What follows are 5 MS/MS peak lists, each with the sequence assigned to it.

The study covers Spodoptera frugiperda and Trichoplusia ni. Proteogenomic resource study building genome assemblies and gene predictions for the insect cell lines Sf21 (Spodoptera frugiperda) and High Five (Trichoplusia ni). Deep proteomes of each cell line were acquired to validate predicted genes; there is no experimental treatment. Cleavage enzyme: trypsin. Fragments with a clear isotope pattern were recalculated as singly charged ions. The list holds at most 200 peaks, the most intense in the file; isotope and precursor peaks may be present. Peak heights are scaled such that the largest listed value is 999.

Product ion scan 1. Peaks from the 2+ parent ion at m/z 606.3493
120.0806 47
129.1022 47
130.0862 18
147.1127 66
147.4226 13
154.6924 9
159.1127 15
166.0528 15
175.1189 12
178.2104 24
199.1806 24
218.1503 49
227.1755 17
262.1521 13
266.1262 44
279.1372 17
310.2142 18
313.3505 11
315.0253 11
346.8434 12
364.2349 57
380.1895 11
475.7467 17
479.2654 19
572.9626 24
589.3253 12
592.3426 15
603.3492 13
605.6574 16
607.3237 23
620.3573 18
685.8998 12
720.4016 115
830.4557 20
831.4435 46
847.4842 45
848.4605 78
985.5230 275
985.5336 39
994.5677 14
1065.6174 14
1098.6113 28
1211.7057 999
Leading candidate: LLHQGAINFAK (firm, 99%)
What each peak is: 120.08 = immonium F, 129.10 = y1-H2O+, 130.09 = y1-NH3+, 147.11 = y1+, 199.18 = a2+, 218.15 = y2+, 227.18 = b2+, 266.13 = HQ internal, 364.23 = b3+, 479.27 = y4+, 592.34 = y5+, 620.36 = b6+, 720.40 = y7+, 830.46 = b8-NH3+, 831.44 = y8-NH3+, 847.48 = b8+, 848.46 = y8+, 985.52 = y9+, 994.57 = b9+, 1098.61 = y10+

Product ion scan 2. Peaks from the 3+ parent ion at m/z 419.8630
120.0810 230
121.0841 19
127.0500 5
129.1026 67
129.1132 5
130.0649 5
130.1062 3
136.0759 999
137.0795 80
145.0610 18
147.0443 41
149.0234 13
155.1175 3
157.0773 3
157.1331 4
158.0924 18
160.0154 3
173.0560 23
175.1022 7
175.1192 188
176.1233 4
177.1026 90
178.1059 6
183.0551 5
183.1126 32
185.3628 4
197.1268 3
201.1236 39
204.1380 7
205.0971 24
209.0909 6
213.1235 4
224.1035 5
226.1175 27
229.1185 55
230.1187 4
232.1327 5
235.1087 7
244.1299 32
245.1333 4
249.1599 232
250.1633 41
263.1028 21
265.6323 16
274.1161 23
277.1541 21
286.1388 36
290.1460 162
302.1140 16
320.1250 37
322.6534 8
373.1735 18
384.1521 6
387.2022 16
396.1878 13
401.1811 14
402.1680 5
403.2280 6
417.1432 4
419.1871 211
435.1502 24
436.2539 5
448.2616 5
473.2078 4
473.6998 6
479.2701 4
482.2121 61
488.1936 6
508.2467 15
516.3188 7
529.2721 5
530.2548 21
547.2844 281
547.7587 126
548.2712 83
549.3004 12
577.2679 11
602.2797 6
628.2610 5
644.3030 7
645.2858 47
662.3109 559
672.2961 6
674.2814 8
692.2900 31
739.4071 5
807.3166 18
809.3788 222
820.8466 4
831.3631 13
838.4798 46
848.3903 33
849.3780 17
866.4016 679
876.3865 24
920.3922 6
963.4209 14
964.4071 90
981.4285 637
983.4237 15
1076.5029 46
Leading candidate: YLDGFDKEDR (firm, 99%)
What each peak is: 120.08 = immonium F, 121.08 = immonium F M+1, 129.11 = immonium R, 136.08 = immonium Y, 137.08 = immonium Y M+1, 145.06 = DG-CO internal, 158.09 = y1-NH3+, 173.06 = DG internal, 175.12 = y1+, 176.12 = y1+ M+1, 177.10 = GF-CO internal, 178.11 = GF-CO internal M+1, 201.12 = LD-CO internal, 205.10 = GF internal, 229.12 = LD internal, 235.11 = FD-CO internal, 244.13 = DK internal, 245.13 = DK internal M+1, 249.16 = a2+, 250.16 = a2+ M+1, 263.10 = FD internal, 265.63 = y4-NH3++, 277.15 = b2+, 286.14 = LDG internal, 290.15 = y2+, 320.13 = DGF internal, 322.65 = y5-H2O++, 373.17 = DKE internal, 396.19 = y6-H2O++, 401.18 = y3-H2O+, 435.15 = DGFD internal, 482.21 = y8-H2O++, 529.27 = y4-H2O+, 530.25 = y4-NH3+, 547.28 = y4+, 547.76 = y9++, 644.30 = y5-H2O+, 645.29 = y5-NH3+, 662.31 = y5+, 809.38 = y6+, 848.39 = y7-H2O+, 849.38 = y7-NH3+, 866.40 = y7+, 963.42 = y8-H2O+, 964.41 = y8-NH3+, 981.43 = y8+, 1076.50 = y9-H2O+

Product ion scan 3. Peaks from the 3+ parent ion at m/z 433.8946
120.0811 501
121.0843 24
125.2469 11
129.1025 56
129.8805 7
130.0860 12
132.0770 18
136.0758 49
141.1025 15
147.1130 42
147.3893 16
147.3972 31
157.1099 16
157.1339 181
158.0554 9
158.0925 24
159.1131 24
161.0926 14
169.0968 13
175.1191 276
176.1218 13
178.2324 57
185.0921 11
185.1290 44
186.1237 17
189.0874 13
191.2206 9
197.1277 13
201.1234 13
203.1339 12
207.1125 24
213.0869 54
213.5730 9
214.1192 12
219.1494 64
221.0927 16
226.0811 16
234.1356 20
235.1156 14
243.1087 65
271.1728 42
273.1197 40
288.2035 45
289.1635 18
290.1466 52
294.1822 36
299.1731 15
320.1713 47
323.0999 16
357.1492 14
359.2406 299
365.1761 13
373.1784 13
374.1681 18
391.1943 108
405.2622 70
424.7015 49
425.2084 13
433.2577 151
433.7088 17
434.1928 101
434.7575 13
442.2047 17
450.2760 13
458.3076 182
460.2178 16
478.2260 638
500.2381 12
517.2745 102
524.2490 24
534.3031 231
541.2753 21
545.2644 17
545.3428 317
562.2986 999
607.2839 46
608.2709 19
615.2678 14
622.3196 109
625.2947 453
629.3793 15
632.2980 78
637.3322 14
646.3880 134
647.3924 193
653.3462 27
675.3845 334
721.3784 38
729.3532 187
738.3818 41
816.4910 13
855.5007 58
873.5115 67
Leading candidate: RYIEIFSTDR (firm, 99%)
What each peak is: 120.08 = immonium F, 121.08 = immonium F M+1, 136.08 = immonium Y, 157.11 = y1-H2O+, 158.09 = y1-NH3+, 161.09 = ST-CO internal, 175.12 = y1+, 176.12 = y1+ M+1, 189.09 = ST internal, 273.12 = y2-NH3+, 290.15 = y2+, 320.17 = b2+, 374.17 = y3-NH3+, 391.19 = y3+, 405.26 = a3+, 425.21 = y7-H2O++, 460.22 = y4-H2O+, 478.23 = y4+, 534.30 = a4+, 562.30 = b4+, 607.28 = y5-H2O+, 608.27 = y5-NH3+, 625.29 = y5+, 647.39 = a5+, 675.38 = b5+, 738.38 = y6+

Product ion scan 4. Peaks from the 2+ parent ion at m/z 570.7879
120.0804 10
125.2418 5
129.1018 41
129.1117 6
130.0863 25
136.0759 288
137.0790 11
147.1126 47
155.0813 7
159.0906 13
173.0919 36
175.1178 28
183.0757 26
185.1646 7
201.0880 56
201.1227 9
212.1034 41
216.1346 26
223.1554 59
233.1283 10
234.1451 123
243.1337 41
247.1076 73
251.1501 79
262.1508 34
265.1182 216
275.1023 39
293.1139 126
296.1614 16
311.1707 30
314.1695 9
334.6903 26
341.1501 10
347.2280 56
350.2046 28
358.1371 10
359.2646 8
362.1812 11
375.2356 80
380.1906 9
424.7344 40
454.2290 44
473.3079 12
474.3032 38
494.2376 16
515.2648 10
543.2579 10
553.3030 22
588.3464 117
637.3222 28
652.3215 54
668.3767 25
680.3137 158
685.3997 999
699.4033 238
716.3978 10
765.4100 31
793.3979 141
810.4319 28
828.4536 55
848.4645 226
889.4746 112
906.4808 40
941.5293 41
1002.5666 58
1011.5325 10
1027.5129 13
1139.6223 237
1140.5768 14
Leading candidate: EYYPNVLSR (firm, 99%)
What each peak is: 136.08 = immonium Y, 137.08 = immonium Y M+1, 175.12 = y1+, 201.12 = LS internal, 212.10 = PN internal, 262.15 = y2+, 265.12 = a2+, 275.10 = b2-H2O+, 293.11 = b2+, 311.17 = PNV internal, 334.69 = y6-NH3++, 375.24 = y3+, 424.73 = y7++, 474.30 = y4+, 588.35 = y5+, 668.38 = y6-NH3+, 685.40 = y6+, 848.46 = y7+, 1011.53 = y8+

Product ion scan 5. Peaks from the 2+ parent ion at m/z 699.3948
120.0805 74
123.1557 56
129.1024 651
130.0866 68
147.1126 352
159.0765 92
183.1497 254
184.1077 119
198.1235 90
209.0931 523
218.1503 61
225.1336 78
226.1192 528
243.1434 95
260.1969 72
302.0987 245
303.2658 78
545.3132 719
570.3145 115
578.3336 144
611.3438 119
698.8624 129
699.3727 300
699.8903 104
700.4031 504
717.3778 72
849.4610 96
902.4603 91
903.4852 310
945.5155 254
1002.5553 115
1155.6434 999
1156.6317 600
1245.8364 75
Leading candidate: NKPLSELAPGMIK (good, 90%)
What each peak is: 129.10 = y1-H2O+, 130.09 = y1-NH3+, 147.11 = y1+, 225.13 = b2-H2O+, 226.12 = b2-NH3+, 243.14 = b2+, 260.20 = y2+, 545.31 = y5+, 578.33 = y11++, 611.34 = PLSELA internal, 945.52 = y9+, 1155.64 = y11+